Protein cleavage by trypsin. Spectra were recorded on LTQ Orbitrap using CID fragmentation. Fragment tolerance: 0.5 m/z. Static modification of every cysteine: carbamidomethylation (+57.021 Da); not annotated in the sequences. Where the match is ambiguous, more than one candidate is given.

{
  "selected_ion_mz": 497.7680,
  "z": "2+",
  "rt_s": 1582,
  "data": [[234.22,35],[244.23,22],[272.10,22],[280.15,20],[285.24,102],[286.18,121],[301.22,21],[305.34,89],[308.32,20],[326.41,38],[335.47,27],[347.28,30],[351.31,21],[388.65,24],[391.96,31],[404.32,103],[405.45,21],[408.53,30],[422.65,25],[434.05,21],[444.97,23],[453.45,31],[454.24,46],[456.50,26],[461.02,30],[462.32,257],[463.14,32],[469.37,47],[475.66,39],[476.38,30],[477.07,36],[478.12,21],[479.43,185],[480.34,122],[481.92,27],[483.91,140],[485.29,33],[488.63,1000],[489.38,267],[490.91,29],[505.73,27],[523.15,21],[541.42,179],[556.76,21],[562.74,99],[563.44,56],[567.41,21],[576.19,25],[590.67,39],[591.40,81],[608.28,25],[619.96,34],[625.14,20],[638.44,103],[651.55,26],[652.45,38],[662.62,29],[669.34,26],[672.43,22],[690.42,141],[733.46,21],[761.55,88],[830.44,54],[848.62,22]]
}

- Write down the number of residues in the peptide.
  The peptide has 9 residues.

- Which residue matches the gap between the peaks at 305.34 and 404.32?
  Taking the difference yields 98.98, in agreement with valine (V), residue mass 99.07.

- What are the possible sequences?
  [Gln->pyro-Glu]-QTLQHVASK 99%

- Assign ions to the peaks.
  234.22: y2, 305.34: y3, 308.32: b3-H2O, 404.32: y4, 405.45: y4 isotope, 454.24: b4, 488.63: prec-H2O(2+), 541.42: y5, 563.44: a5, 591.40: b5, 651.55: y6-H2O, 652.45: y6-NH3, 672.43: b6-H2O, 690.42: b6, 761.55: b7, 830.44: b8-H2O, 848.62: b8